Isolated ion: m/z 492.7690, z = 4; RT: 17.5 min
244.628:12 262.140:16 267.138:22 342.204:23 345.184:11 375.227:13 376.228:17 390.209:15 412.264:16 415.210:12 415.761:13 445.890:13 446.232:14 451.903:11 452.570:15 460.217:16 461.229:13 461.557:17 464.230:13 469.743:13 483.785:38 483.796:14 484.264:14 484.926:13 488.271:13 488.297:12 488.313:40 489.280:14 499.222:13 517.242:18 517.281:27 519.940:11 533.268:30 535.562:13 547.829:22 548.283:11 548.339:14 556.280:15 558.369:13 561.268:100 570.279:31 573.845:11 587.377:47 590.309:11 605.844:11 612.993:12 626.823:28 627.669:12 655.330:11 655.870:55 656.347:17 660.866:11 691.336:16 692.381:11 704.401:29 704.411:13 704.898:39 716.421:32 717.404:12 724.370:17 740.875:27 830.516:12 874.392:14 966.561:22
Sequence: SDRTTPTDKHIEVLIDK (99%)
Formula: C84H142N24O30
Share of listed intensity explained: 54%
Bonds covered: 12 of 16
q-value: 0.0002
Protein's organism: Mus musculus
Measured neutral mass: 1967.047 Da
Residues the ladder does not order: D2-T4, T7-D8, D16-K17
Peak assignments:
244.628 12 unknown
262.140 16 y2
267.138 22 unknown
342.204 23 int. IEV
345.184 11 unknown
375.227 13 y3
376.228 17 unknown
390.209 15 unknown
412.264 16 unknown
415.210 12 unknown
415.761 13 unknown
445.890 13 unknown
446.232 14 unknown
451.903 11 unknown
452.570 15 unknown
460.217 16 b4
461.229 13 b12^3
461.557 17 unknown
464.230 13 unknown
469.743 13 unknown
483.785 38 y8^2
483.796 14 unknown
484.264 14 unknown
484.926 13 unknown
488.271 13 precursor-18^4
488.297 12 unknown
488.313 40 y4
489.280 14 unknown
499.222 13 unknown
517.242 18 unknown
517.281 27 unknown
519.940 11 unknown
533.268 30 a5
535.562 13 unknown
547.829 22 y9^2
548.283 11 unknown
548.339 14 unknown
556.280 15 unknown
558.369 13 unknown
561.268 100 b5
570.279 31 b10^2
573.845 11 unknown
587.377 47 y5
590.309 11 unknown
605.844 11 unknown
612.993 12 unknown
626.823 28 b11^2
627.669 12 y16^3
655.330 11 unknown
655.870 55 y11^2
656.347 17 unknown
660.866 11 unknown
691.336 16 b12^2
692.381 11 unknown
704.401 29 y12^2
704.411 13 unknown
704.898 39 y12^2 iso1
716.421 32 y6
717.404 12 unknown
724.370 17 unknown
740.875 27 b13^2
830.516 12 unknown
874.392 14 b8
966.561 22 y8

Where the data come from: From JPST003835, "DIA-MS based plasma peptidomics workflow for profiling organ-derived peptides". Taxon: Mus musculus. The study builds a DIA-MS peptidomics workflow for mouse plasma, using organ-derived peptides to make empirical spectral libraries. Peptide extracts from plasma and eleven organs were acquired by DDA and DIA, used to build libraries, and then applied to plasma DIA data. The sample: material: liver; extract: endogenous peptide extract. The peptides went into the measurement without being digested by a protease. Instrument of acquisition: timsTOF HT.